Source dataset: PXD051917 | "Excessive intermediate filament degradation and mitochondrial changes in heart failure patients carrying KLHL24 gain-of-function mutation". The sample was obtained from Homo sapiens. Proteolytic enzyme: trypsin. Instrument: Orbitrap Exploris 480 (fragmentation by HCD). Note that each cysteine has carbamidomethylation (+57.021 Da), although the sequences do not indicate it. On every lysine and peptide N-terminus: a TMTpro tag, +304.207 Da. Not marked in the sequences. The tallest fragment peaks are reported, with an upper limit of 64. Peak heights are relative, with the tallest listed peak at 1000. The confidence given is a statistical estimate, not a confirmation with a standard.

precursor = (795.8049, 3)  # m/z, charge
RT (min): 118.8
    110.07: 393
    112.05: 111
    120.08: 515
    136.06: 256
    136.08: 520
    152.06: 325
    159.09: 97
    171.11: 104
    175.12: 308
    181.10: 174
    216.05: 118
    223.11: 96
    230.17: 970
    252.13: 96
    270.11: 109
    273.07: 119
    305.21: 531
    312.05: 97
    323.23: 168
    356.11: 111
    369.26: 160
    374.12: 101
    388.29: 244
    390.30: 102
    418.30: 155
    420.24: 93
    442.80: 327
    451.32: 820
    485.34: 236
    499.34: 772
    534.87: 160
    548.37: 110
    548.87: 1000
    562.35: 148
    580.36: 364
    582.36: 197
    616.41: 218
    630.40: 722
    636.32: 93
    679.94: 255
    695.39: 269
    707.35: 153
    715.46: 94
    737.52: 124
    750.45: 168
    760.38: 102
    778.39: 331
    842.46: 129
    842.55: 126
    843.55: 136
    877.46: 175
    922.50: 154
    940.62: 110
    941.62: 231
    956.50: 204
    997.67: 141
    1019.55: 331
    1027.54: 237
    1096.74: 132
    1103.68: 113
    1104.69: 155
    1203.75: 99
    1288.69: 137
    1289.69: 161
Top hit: KFLVYVANFDEK (prob. 99%)
Modified residues: only the fixed ones | Calculated mass: 2384.3926 Da | Mass error: +0.1 ppm | Share of listed intensity explained: 49% | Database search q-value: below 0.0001 | Neutral mass: 2384.393 Da | Order taken from the database: none
Peak assignments: 548.87 b4^2+ | 451.32 y1 | 499.34 b3^2+ | 630.40 b5^2+ | 305.21 tag ion | 136.08 Imm-Y | 120.08 Imm-F | 580.36 y2 | 442.80 b2^2+ | 695.39 y3 | 679.94 b6^2+ | 1027.54 y6 | 956.50 y5 | 369.26 b1^2+ | 562.35 y2-H2O | 997.67 b3 | 1096.74 b4 | 842.46 y4 | 737.52 b1 | 171.11 internal VA | 715.46 b7^2+